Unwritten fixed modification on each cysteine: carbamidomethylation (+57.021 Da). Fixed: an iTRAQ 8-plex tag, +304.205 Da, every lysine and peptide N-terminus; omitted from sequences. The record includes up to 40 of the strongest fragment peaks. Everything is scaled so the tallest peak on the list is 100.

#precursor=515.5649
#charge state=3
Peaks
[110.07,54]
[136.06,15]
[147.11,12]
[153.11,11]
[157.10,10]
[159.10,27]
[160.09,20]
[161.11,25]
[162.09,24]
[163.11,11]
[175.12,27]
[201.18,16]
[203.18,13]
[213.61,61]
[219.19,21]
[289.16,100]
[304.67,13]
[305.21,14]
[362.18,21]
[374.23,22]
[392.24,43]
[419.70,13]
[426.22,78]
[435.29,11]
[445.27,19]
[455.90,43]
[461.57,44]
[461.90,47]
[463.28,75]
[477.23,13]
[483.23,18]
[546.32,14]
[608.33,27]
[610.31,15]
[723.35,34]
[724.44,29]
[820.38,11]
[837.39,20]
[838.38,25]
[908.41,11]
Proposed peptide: SAM[Oxidation]NDS[Phospho]LHGGR (confidence 99%)
Modified residues: oxidation on M3 and phosphorylation on S6
Formula: C51[13C]7H98N20[15N]O24PS
Bond coverage: 6 of 10
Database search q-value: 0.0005
Protein match: Uncharacterized protein (PHATRDRAFT_43219, B7FR11)
Location: 805-815
Neutral mass: 1543.673 Da
Residues the ladder does not order: N4-L7
Peak assignments: 110.07 = imm H, 175.12 = y1, 213.61 = y4^2, 289.16 = y3, 304.67 = y6-H3PO4^2, 362.18 = y7-H3PO4^2, 392.24 = b1, 426.22 = y4, 435.29 = a2, 445.27 = b2-H2O, 463.28 = b2, 546.32 = b3-CH4SO, 608.33 = y6-H3PO4, 610.31 = b3, 723.35 = y7-H3PO4, 837.39 = y8-H3PO4, 908.41 = b6-H3PO4

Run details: Species: Phaeodactylum tricornutum. Digestion: trypsin. MS instrument: LTQ Orbitrap Velos.